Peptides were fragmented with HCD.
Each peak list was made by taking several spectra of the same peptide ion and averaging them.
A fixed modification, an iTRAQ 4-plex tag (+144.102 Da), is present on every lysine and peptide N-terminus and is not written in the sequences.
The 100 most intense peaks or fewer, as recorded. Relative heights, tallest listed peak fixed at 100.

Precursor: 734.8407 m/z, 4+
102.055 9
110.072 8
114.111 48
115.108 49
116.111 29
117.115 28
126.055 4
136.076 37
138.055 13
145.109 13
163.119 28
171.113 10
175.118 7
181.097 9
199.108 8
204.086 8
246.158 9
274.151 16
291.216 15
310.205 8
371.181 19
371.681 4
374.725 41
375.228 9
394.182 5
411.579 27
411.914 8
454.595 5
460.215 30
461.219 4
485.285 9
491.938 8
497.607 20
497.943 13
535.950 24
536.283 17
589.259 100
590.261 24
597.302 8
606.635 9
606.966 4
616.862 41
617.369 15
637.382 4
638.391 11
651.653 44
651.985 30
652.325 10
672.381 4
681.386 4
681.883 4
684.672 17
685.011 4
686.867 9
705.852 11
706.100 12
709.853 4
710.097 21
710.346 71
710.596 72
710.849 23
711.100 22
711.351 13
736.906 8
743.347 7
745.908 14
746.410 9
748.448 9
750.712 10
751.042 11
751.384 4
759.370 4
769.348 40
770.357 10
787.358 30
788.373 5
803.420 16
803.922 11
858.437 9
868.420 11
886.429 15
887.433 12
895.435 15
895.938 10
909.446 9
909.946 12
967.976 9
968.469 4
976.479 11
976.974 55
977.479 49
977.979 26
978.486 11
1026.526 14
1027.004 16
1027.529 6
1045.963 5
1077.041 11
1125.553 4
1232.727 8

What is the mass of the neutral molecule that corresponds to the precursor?
First m/z − 1.00728, then × 4: 2935.334 Da.

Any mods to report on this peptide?
Yes, specifically phosphorylation on S9.

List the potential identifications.
- EGEEPTVYS(+79.97)DDEEPKDETARK - 0.99

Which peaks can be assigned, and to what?
291.216,y(1)
310.205,y(4)(2+)
748.448,y(5)
374.725,y(5)(2+)
1232.727,y(8)
616.862,y(8)(2+)
411.579,y(8)(3+)
681.386,y(9)(2+)
454.595,y(9)(3+)
745.908,y(10)(2+)
497.607,y(10)(3+)
803.420,y(11)(2+)
535.950,y(11)(3+)
274.151,b(1)
460.215,b(3)
589.259,b(4)
787.358,b(6)
886.429,b(7)
672.381,y(9)-H2O(2+)
736.906,y(10)-H2O(2+)
895.435,y(13)-H3PO4(2+)
976.974,y(14)-H3PO4(2+)
1026.526,y(15)-H3PO4(2+)
1077.041,y(16)-H3PO4(2+)
1125.553,y(17)-H3PO4(2+)
769.348,b(6)-H2O
868.420,b(7)-H2O
1045.963,b(16)-H3PO4(2+)
246.158,a(1)
759.370,a(6)
858.437,a(7)
710.346,precursor-H3PO4(4+)
171.113,int PT-CO
181.097,int PT-H2O
199.108,int PT
485.285,int PKD
102.055,Imm-E
136.076,Imm-Y
145.109,intact tag
114.111,tag reporter
115.108,tag reporter
116.111,tag reporter
117.115,tag reporter
375.228,y(5)(2+) isotope
411.914,y(8)(3+) isotope
461.219,b(3) isotope
497.943,y(10)(3+) isotope
536.283,y(11)(3+) isotope
590.261,b(4) isotope
617.369,y(8)(2+) isotope
681.883,y(9)(2+) isotope
710.596,precursor-H3PO4(4+) isotope
710.849,precursor-H3PO4(4+) 2nd isotope
711.100,precursor-H3PO4(4+) 3rd isotope
746.410,y(10)(2+) isotope
770.357,b(6)-H2O isotope
788.373,b(6) isotope
803.922,y(11)(2+) isotope
887.433,b(7) isotope
895.938,y(13)-H3PO4(2+) isotope
977.479,y(14)-H3PO4(2+) isotope
977.979,y(14)-H3PO4(2+) 2nd isotope
978.486,y(14)-H3PO4(2+) 3rd isotope